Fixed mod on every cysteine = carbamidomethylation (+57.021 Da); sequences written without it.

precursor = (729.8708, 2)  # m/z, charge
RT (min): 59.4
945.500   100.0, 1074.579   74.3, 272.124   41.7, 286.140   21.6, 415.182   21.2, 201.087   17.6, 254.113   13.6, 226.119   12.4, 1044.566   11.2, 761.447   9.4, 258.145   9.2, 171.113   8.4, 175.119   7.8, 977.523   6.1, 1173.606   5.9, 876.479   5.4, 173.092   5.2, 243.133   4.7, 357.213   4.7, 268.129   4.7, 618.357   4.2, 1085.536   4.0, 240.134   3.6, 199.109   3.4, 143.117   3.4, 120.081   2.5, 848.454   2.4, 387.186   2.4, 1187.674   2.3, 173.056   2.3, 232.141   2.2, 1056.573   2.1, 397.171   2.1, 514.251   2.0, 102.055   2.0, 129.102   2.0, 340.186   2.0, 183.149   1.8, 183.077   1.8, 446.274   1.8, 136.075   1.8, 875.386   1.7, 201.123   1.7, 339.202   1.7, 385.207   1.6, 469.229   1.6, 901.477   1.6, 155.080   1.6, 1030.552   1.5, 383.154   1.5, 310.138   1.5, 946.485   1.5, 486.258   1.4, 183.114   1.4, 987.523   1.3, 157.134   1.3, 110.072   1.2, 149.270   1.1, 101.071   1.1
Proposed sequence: DGLEVPTETGITAR (highly likely, 90%)
Formula: C61H103N17O24; Precursor mass error: -6.3 ppm; Share of listed intensity explained: 49%
Peak annotations: 945.500 (y9); 286.140 (b3); 415.182 (b4); 1044.566 (y10); 258.145 (a3); 171.113 (int(GL)); 175.119 (y1); 1173.606 (y11); 173.092 (int(TA)); 243.133 (int(LE)); 268.129 (b3-18); 618.357 (y6); 199.109 (int(PT)); 143.117 (int(GL-28)); 848.454 (y8); 387.186 (a4); 173.056 (b2); 397.171 (b4-18); 514.251 (b5); 102.055 (immonium E); 155.080 (int(TA-18)); 486.258 (a5)
Another precursor seems to contribute: EAALPTDTTITIGR [z=2] - 201.087 (b2); 232.141 (y2); 272.124 (b3); 385.207 (b4); 446.274 (y4); 761.447 (y7); 876.479 (y8); 977.523 (y9); 1074.579 (y10)

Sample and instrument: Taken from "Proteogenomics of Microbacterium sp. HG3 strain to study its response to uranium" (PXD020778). In terms of species, the sample is from Microbacterium sp. Proteins were proteolysed with trypsin. Spectra from Q Exactive HF.